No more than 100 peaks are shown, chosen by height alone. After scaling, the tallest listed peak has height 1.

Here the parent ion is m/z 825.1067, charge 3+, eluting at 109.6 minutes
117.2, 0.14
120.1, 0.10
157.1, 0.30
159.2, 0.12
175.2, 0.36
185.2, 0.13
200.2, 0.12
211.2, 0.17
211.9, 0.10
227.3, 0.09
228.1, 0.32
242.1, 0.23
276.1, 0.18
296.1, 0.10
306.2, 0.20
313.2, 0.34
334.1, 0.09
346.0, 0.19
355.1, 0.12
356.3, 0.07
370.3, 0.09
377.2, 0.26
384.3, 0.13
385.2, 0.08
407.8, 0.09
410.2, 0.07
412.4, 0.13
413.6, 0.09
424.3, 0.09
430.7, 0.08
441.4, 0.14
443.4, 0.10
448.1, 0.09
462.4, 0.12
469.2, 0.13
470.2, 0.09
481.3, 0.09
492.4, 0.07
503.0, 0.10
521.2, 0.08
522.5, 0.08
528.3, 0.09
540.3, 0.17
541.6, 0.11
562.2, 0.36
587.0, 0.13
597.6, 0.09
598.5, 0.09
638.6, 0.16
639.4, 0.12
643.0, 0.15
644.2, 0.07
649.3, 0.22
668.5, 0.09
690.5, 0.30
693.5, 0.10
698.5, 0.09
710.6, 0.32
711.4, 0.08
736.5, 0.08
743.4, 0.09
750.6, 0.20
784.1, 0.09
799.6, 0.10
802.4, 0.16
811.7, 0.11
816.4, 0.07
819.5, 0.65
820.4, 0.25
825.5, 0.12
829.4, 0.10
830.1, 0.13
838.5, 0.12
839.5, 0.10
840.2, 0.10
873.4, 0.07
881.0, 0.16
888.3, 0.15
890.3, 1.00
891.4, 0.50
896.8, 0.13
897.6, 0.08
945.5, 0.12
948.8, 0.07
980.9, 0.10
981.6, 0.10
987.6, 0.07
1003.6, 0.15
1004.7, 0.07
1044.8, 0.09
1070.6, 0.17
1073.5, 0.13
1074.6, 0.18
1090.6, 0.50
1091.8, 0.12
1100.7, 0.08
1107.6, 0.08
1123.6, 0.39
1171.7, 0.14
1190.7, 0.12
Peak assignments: 890.3 is y8, 819.5 is y7, 891.4 is y8 isotope, 1090.6 is y10, 175.2 is y1, 562.2 is y5, 313.2 is b3, 710.6 is b7, 690.5 is y6, 377.2 is y3, 820.4 is y7 isotope, 306.2 is y2, 540.3 is b5, 802.4 is y7-NH3, 643.0 is b11++ or y12-H2O++, 1003.6 is y9, 1171.7 is b10, 185.2 is b2, 412.4 is b4, 159.2 is imm W, 1091.8 is y10 isotope, 120.1 is imm F, 693.5 is b7-NH3, 597.6 is b6, 448.1 is y4, 711.4 is b7 isotope, 410.2 is y7++
Candidate peptides:
  ALQVQGIWFQLVSIAEQNAAMR - 0.99
PTMs: none; Elemental formula: C111H177N31O31S; Monoisotopic mass: 2472.2947 Da; Error: +1.4 ppm; Bond coverage: 17 of 21; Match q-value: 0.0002; Protein's organism: Methylorubrum extorquens; Stretches of unproven order: A1-L2, W8-Q10, L11-V12

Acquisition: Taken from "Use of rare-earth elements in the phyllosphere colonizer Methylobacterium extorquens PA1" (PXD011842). Material from Methylorubrum extorquens PA1 was analysed. The sample: strain: PA1; material: bacterial cells. The peptides result from digestion with trypsin. Spectra from Orbitrap Fusion, fragmentation method HCD. Fragments were measured at unit resolution, so match them within 0.5 m/z.